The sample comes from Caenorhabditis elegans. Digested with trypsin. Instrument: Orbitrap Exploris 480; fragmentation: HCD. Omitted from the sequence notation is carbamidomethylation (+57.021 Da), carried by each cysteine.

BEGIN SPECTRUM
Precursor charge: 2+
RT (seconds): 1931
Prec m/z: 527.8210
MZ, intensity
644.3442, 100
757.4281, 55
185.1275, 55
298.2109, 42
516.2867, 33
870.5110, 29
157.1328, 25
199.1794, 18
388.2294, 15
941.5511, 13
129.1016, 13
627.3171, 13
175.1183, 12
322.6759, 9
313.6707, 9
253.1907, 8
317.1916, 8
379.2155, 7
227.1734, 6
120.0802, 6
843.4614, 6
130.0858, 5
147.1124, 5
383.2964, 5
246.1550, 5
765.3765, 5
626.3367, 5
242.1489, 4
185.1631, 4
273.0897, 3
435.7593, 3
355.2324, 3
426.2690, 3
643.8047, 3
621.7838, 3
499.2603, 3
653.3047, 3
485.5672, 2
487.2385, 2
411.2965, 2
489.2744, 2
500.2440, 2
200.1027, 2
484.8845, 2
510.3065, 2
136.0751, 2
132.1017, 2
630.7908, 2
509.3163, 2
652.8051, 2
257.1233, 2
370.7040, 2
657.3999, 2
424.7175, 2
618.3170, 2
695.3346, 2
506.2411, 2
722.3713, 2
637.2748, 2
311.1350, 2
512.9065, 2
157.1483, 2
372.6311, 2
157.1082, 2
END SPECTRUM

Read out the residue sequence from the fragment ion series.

The precursor at m/z 527.8210, charge 2+, has a neutral mass of 1053.627 Da.

y series, read from the C-terminus, beginning at water plus a proton (19.018):
y1 175.1183: +156.1005 = R
y2 246.1550: +71.0367 = A
y3 317.1916: +71.0366 = A
y4 388.2294: +71.0378 = A
y5 516.2867: +128.0573 = Q
y6 644.3442: +128.0575 = Q
y7 757.4281: +113.0839 = L/I
y8 870.5110: +113.0829 = L/I
y9 941.5511: +71.0401 = A
Gap between the last y ion and the whole peptide (MH+): 113.08 = L/I

The b ions, taken from the N-terminus, build up from a proton (1.007):
b2 185.1275: +184.1202 = a gap that may be A + L/I (this step gives no order)
b3 298.2109: +113.0834 = L/I
b4 411.2965: +113.0856 = L/I

Matched to LALIQQAAAR, 1053.629 Da calc. These steps cannot tell L from I.

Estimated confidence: near certain
Peak identities: y1 at 175.1183; y2 at 246.1550; y3 at 317.1916; y4 at 388.2294; y5 at 516.2867; y6 at 644.3442; y6^2 at 322.6759; y7 at 757.4281; y7^2 at 379.2155; y8 at 870.5110; y8^2 at 435.7593; y9 at 941.5511; b2 at 185.1275; b3 at 298.2109; b4 at 411.2965; y1-18 at 157.1082; y5-17 at 499.2603; y6-17 at 627.3171; y7-17^2 at 370.7040; a2 at 157.1328; internal LI-28 at 199.1794; internal QA at 200.1027; internal LI at 227.1734; internal IQ at 242.1489; internal QQ at 257.1233; internal LIQ at 355.2324; internal ALIQ at 426.2690